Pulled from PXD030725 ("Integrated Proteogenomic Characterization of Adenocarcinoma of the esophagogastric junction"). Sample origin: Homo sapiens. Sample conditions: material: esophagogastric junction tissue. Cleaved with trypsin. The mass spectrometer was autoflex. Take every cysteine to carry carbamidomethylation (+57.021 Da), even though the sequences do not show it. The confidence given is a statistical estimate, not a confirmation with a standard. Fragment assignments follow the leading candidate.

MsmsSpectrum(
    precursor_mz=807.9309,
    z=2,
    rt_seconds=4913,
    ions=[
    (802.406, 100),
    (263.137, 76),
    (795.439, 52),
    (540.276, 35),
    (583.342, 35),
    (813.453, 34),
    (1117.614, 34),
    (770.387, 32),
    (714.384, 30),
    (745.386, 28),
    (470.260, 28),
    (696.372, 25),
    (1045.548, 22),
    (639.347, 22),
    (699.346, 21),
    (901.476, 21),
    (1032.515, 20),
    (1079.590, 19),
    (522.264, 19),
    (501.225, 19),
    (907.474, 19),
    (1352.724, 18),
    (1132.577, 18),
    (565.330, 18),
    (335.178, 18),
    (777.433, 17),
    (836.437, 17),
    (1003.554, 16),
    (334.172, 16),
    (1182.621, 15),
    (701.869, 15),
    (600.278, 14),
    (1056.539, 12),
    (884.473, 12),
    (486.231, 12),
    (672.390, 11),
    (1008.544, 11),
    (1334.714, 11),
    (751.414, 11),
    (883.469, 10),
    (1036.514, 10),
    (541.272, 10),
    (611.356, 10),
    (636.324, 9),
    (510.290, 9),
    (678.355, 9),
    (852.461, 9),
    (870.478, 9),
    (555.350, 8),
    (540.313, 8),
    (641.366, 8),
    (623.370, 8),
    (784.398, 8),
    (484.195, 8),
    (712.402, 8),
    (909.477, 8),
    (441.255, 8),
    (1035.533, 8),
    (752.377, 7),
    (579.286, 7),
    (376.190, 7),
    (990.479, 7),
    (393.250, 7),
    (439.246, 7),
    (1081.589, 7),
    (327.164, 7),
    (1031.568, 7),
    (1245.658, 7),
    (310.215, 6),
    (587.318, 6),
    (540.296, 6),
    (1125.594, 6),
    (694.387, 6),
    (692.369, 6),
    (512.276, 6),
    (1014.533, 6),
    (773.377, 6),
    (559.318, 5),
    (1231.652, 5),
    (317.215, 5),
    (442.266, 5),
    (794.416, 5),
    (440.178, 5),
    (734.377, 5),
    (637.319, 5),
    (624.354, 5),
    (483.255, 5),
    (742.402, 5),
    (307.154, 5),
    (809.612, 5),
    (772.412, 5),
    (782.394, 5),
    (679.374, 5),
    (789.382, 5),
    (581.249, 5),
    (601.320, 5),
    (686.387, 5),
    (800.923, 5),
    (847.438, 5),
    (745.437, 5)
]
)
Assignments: 263.137 is y2 +PF, 334.172 is y3 +A, 745.386 is y8, 802.406 is y9 +G, 901.476 is y10 +V, 1032.515 is y11 +M, 470.260 is b5, 583.342 is b6 +I, 714.384 is b7 +M, 813.453 is b8 +V, 870.478 is b9 +G, 1125.594 is b12 +PGT, 1182.621 is b13 +G, 1352.724 is b15 +VA, 784.398 is y9-H2O, 883.469 is y10-H2O, 565.330 is b6-H2O, 696.372 is b7-H2O, 795.439 is b8-H2O, 852.461 is b9-H2O, 1334.714 is b15-H2O, 442.266 is a5, 555.350 is a6, 686.387 is a7, 441.255 is internal PVIM, 483.255 is internal PGTGVA, 884.473 is y10-H2O iso1
Likeliest peptide: ATTPVIMVGPGTGVAPF
Assignment confidence: 99%
Elemental formula: C74H119N17O21S
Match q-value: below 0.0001
Source protein: NADPH--cytochrome P450 reductase (POR, P16435)
Position in protein: 524-540
Protein's organism: Homo sapiens
Specificity: one end was not made by the enzyme
Residues whose order the peaks leave open: A1-V5, P10-T12, P16-F17